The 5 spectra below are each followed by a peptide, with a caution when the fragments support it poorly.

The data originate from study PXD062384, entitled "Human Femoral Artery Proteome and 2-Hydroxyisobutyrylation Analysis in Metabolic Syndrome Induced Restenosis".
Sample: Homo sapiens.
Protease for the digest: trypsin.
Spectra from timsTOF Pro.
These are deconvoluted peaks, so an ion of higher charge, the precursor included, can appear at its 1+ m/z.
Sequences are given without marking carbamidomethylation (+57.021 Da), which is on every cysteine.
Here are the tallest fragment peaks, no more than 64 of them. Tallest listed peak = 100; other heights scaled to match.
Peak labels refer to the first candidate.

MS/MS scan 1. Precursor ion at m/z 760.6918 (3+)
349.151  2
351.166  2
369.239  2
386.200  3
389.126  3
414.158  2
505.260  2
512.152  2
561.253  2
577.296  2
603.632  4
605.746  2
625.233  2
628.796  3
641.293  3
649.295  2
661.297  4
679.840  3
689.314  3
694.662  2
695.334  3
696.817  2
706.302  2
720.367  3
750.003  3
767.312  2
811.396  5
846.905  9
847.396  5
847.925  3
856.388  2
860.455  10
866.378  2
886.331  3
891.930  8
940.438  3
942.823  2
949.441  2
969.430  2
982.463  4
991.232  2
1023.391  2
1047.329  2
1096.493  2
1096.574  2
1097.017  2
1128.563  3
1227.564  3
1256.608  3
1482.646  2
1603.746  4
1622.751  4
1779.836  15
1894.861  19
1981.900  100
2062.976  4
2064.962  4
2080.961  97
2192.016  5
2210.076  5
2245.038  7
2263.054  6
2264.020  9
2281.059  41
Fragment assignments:
- y5, 505.260
- y9, 860.455
- y11, 1096.574
- y12, 1256.608
- y12 2+, 628.796
- y15 2+, 811.396
- y16 2+, 846.905
- y17, 1779.836
- y18, 1894.861
- y19, 1981.900
- y20, 2080.961
- b4, 386.200
- y15-H2O, 1603.746
- y20-H2O, 2062.976
- y21-NH3, 2192.016
- y21-NH3 2+, 1096.493
- b7-H2O, 641.293
Best hit: AQVSDSATYTCHVANVAGTAEK, highly likely
Mods: only the fixed ones
Calculated mass: 2279.0488 Da
Protein match: Hemicentin-1 (HMCN1, Q96RW7)
Order not fixed by the main ion series: A1-Q2, T8-T10, H12-V13, A14-A17, G18-K22

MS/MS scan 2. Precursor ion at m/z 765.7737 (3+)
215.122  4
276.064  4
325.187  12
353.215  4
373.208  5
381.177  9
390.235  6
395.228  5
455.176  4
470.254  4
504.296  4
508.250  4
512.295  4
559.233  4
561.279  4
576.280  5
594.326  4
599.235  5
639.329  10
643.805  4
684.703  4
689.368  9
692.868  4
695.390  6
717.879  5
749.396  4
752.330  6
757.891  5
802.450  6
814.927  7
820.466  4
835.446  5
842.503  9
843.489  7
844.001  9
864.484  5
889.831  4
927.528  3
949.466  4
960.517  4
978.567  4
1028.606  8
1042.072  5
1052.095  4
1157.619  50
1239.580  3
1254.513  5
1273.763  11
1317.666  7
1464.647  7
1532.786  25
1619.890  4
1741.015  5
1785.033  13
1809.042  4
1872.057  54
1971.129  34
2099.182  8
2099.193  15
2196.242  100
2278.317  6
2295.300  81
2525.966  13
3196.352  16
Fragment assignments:
- y4, 390.235
- y17, 1785.033
- y18, 1872.057
- y19, 1971.129
- y20, 2099.182
- y21, 2196.242
- b3, 325.187
- y4-NH3, 373.208
- y18-H2O 2+, 927.528
- b6-H2O, 594.326
- prec, 2295.300
Best hit: VPQVSTPTLVEVSRNLGKVGSK, highly likely
Mods: none
Calculated mass: 2294.2958 Da
Protein match: Albumin (ALB, P02768)
Order not fixed by the main ion series: T6-K18, V19-K22

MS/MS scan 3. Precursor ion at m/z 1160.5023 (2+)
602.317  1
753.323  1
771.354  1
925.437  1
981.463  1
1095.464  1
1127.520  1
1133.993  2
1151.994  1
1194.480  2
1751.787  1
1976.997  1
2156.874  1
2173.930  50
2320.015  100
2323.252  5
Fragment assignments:
- b18, 2173.930
- b18-NH3, 2156.874
- prec-NH3 2+, 1151.994
- prec, 2320.015
Best hit: SCCDYALHVDITHWNDSVK, about even

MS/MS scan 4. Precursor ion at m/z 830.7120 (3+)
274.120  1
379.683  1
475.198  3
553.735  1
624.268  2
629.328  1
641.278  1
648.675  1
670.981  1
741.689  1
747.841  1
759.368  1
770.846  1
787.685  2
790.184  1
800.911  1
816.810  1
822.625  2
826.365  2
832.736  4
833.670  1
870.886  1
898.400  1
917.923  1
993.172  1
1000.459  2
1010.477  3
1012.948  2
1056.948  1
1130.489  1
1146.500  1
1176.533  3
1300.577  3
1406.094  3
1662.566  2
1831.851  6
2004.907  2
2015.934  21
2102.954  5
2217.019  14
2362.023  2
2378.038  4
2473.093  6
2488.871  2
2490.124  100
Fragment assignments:
- y10, 1176.533
- y16, 1831.851
- y18, 2015.934
- y19, 2102.954
- y20, 2217.019
- b2, 274.120
- b4, 475.198
- b6-H2O, 641.278
- prec, 2490.124
Best hit: LCNSPSPQMNGKPCEGEARETK, about even

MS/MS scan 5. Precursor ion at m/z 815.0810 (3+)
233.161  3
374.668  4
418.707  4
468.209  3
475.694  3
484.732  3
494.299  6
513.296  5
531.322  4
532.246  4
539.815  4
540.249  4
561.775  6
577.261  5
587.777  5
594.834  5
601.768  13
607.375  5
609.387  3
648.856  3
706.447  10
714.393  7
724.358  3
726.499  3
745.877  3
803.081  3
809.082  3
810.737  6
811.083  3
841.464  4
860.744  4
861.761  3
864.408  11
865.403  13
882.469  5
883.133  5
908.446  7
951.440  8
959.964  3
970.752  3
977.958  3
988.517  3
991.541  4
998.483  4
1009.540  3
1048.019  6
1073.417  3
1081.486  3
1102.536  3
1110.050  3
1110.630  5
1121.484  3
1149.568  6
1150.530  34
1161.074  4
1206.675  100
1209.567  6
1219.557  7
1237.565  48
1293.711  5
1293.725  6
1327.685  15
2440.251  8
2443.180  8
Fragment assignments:
- y4, 494.299
- y5, 607.375
- y6, 706.447
- y12, 1206.675
- y13, 1293.711
- b9, 864.408
- b10, 951.440
- b11 2+, 540.249
- b12, 1150.530
- b13, 1237.565
- y12-H2O 2+, 594.834
- b13-H2O, 1219.557
- a13, 1209.567
- prec-H2O 3+, 809.082
Best hit: SMAHSPGPVSQASPGTSSAVLFLSK, highly likely
Mods: none
Calculated mass: 2442.2213 Da
Protein match: [F-actin]-monooxygenase MICAL1 (MICAL1, Q8TDZ2)
Order not fixed by the main ion series: S1-V9, P14-A19, F22-K25